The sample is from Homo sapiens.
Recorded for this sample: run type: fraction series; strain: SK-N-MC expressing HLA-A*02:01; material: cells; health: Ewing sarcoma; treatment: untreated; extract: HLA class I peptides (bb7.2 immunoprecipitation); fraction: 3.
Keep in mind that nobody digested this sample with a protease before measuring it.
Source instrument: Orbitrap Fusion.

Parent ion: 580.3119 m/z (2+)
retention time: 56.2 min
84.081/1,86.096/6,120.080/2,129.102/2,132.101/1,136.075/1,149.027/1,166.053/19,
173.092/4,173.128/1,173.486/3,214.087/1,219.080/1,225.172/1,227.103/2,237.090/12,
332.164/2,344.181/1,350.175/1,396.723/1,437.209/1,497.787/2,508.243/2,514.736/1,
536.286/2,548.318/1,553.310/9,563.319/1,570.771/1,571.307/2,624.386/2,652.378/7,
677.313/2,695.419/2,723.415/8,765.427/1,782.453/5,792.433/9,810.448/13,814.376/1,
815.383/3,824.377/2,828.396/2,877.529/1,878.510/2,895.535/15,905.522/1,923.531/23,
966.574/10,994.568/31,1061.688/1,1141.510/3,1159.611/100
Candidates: {"RLGPEVASLAM(+15.99)": "almost certain"}
PTMs: oxidation on M11
Formula: C49H86N14O16S
Monoisotopic mass: 1158.6067 Da
Matched intensity: 88%
Backbone bonds with an ion: 6 of 10
Taxon: Homo sapiens
Fragment ions:
m/z 86.096: imm. L/I
m/z 166.053: y1
m/z 173.092: y2-CH4SO
m/z 219.080: y2-H2O
m/z 227.103: PE internal
m/z 237.090: y2
m/z 332.164: y3-H2O
m/z 350.175: y3
m/z 396.723: b8-H2O++
m/z 437.209: y4
m/z 497.787: b10++
m/z 508.243: y5
m/z 536.286: b5-NH3
m/z 553.310: b5
m/z 571.307: precursor-H2O++
m/z 624.386: a6
m/z 652.378: b6
m/z 695.419: a7
m/z 723.415: b7
m/z 782.453: a8
m/z 792.433: b8-H2O
m/z 810.448: b8
m/z 895.535: a9
m/z 905.522: b9-H2O
m/z 923.531: b9
m/z 966.574: a10
m/z 994.568: b10
m/z 1159.611: precursor